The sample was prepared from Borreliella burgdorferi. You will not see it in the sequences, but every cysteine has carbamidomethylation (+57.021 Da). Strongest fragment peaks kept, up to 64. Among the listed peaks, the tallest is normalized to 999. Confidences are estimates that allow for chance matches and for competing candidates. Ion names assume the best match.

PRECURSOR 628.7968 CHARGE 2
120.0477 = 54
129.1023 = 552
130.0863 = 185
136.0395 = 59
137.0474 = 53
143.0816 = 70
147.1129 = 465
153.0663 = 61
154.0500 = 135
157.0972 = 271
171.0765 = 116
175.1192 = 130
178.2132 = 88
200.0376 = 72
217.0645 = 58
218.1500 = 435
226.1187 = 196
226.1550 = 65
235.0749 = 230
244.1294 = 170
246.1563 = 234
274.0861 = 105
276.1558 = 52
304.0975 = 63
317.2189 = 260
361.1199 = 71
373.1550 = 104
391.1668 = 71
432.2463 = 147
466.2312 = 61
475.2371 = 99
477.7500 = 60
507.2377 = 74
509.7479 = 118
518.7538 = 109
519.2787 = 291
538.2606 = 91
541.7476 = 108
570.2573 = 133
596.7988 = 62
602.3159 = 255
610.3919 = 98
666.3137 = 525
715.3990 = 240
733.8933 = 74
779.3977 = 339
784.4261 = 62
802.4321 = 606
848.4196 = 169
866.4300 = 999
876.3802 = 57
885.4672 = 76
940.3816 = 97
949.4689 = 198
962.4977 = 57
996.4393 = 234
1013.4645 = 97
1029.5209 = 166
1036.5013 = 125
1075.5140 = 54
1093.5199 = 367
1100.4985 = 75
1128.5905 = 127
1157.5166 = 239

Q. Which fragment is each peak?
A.
- y1 +K, 147.1129
- y2 +A, 218.1500
- y3 +V, 317.2189
- y4 +D, 432.2463
- y5 +S, 519.2787
- y6 +M[Oxidation], 666.3137
- y7 +L, 779.3977
- y8 +S, 866.4300
- y9 +M[Oxidation], 1013.4645
- y9^2, 507.2377
- y10 +S, 1100.4985
- y11 +G, 1157.5166
- b2 +VG, 157.0972
- b3 +S, 244.1294
- b4 +M[Oxidation], 391.1668
- b9, 940.3816
- y1-NH3, 130.0863
- y6-CH4SO, 602.3159
- y7-CH4SO, 715.3990
- y8-CH4SO, 802.4321
- y8-H2O, 848.4196
- y9-CH4SO, 949.4689
- y9-NH3, 996.4393
- y9-CH4SO^2, 475.2371
- y10-CH4SO, 1036.5013
- y10-H2O^2, 541.7476
- y11-CH4SO, 1093.5199
- y11-H2O^2, 570.2573
- b3-H2O, 226.1187
- b4-H2O, 373.1550
- b9-CH4SO, 876.3802
- a2, 129.1023
- p-CH4SO^2, 596.7988
- int SM[Oxidation]-H2O, 217.0645
- int SM[Oxidation], 235.0749

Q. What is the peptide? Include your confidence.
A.
* VGSM[Oxidation]SLM[Oxidation]SDVAK, probability 99%

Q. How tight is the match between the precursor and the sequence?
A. Against the calculated m/z of 628.7967, the error is +0.2 ppm.